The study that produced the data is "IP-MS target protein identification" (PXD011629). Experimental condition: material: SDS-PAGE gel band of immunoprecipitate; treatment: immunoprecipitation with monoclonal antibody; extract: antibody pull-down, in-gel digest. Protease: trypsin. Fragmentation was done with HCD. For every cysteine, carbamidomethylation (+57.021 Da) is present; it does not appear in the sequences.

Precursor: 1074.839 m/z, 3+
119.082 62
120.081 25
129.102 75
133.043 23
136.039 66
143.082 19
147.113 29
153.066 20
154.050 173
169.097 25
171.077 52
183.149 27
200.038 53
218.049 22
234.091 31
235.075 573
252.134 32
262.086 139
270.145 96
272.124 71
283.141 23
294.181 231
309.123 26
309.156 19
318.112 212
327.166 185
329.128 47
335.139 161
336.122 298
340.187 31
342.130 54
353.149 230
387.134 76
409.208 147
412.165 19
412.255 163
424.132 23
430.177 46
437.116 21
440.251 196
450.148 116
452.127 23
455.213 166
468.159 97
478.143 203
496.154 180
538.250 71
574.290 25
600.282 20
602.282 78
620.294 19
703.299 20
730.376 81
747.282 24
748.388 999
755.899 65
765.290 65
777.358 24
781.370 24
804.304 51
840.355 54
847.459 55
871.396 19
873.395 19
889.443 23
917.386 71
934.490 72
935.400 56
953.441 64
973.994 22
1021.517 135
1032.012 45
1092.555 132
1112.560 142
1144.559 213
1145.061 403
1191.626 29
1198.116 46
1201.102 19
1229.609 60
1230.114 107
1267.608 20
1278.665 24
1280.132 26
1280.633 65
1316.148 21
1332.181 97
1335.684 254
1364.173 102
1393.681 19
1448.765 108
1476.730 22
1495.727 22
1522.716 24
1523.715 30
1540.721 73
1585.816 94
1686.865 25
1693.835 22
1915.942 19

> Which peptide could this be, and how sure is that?
1. SM(+15.99)TCPATGIPEDM(+15.99)LTHIGSVASSVPLEDFK (confident)

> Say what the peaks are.
y6+ 748.388, b2+ 235.075, y21++ 13C 1145.061, b3+ 336.122, y13+ 1335.684, y2+ 294.181, y21++ 1144.559, b3-H2O+ 318.112, b4-H2O+ 478.143, int. PATGI 440.251, int. PATG 327.166, b4+ 496.154, int. IPED 455.213, y3+ 409.208, y21-CH4SO++ 1112.560, int. TC 262.086, y9+ 1021.517, y10+ 1092.555, y14+ 1448.765, y23++ 13C 1230.114, y26++ 1364.173, a4+ 468.159, y26-CH4SO++ 1332.181, int. PAT 270.145, y15+ 1585.816, y6-H2O+ 730.376, int. PLEDF 602.282, y1-H2O+ 129.102, y8+ 934.490, b3-CH4SO+ 272.124, b9-H2O+ 917.386, y4+ 538.250, b7+ 765.290, y24++ 13C 1280.633, y23++ 1229.609, b9+ 935.400, y7+ 847.459, int. PED 342.130, b2-CH4SO+ 171.077, b8-H2O+ 804.304, int. CPA 329.128, int. TCPA 430.177, int. PAT-H2O 252.134, int. IPE 340.187, int. TC-CO 234.091, y11+ 1191.626, y1+ 147.113, y24++ 1280.132, immonium F 120.081, y16+ 1686.865, int. PA 169.097, b7-H2O+ 747.282, y12+ 1278.665, immonium C(cam) 133.043, y18++ 973.994, int. PEDM(+15.99)LT 703.299, y22++ 1201.102, b9-CH4SO+ 871.396